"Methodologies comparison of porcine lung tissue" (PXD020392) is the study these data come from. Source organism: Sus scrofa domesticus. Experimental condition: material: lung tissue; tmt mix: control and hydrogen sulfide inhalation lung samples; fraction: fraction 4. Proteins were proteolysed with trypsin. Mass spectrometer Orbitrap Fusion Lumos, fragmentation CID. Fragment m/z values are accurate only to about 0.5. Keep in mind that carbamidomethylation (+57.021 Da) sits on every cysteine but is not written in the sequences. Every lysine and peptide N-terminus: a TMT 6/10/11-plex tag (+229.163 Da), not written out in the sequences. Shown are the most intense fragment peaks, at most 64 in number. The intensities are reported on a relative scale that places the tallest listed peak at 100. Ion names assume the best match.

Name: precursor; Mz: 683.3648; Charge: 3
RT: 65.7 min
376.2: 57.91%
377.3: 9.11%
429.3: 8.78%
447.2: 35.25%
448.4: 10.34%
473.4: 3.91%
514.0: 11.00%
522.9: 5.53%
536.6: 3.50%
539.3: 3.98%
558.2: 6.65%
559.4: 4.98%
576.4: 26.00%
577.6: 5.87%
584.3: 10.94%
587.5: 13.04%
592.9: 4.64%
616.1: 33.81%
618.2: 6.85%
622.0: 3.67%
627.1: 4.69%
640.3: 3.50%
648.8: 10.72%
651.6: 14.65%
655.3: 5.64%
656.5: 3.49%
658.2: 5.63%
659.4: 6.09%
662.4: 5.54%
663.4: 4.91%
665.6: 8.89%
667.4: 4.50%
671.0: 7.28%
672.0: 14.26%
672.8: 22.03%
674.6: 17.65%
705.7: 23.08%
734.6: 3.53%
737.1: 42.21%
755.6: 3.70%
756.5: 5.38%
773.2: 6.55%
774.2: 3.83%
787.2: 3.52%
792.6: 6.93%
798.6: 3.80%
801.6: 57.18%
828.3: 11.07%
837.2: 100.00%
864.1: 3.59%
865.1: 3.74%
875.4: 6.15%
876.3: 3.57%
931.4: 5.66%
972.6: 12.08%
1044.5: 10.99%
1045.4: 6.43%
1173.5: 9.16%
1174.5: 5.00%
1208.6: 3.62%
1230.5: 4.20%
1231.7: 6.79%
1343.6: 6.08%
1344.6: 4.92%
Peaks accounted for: 376.2: y1; 447.2: y2; 576.4: y3; 875.4: y6; 773.2: b5; 931.4: b7; 1044.5: b8; 522.9: b8^2; 1173.5: b9; 587.5: b9^2; 1230.5: b10; 616.1: b10^2; 1343.6: b11; 672.8: b11^2; 737.1: b12^2; 801.6: b13^2; 837.2: b14^2; 429.3: y2-18; 558.2: y3-18; 514.0: b8-18^2; 828.3: b14-18^2 or b14-17^2; 377.3: y1 isotope; 448.4: y2 isotope; 774.2: b5 isotope; 876.3: y6 isotope; 1045.4: b8 isotope; 1174.5: b9 isotope; 1344.6: b11 isotope
Best candidate: VDDDVGTIEGLEEAK
ID confidence: confident
PTMs: only the fixed ones; Molecular formula: C82[13C]8H148N18[15N]2O33; Calculated mass: 2047.0727 Da; Matched intensity: 68%; Bonds covered: 9 of 14; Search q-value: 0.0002; Measured neutral mass: 2047.073 Da